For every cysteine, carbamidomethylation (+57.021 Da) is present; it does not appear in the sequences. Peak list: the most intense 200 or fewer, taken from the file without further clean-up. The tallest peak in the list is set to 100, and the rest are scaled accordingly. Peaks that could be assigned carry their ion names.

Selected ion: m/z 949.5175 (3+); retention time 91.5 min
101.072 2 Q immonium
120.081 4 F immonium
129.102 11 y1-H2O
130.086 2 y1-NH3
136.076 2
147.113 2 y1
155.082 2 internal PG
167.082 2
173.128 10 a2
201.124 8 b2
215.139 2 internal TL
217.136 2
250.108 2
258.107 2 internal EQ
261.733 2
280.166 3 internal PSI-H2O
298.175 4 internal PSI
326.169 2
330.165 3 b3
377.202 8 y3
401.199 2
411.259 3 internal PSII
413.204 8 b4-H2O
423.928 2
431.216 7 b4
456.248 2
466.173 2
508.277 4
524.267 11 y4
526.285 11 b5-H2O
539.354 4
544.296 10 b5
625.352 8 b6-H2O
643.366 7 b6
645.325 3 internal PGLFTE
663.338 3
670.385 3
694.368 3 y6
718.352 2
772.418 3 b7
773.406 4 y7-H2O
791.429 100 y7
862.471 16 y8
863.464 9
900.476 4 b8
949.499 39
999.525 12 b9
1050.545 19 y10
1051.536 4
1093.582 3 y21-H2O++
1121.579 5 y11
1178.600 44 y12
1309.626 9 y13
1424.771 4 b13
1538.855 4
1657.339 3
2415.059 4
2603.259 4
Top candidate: SLETLVEQVKPSIIMGATSAPGLFTEK
Probability correct: 0.90
Mods: none
Elemental formula: C127H212N30O41S
Monoisotopic mass: 2845.5147 Da
Bond coverage: 19 of 26
Observed mass: 2845.531 Da
Order not shown by the fragments: S1-L2, K10-I13, T18-S19, G22-L23, T25-E26

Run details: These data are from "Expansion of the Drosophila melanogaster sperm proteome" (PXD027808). The sample analysed here came from Drosophila melanogaster. The digest was prepared with trypsin. The instrument in this experiment was Q Exactive.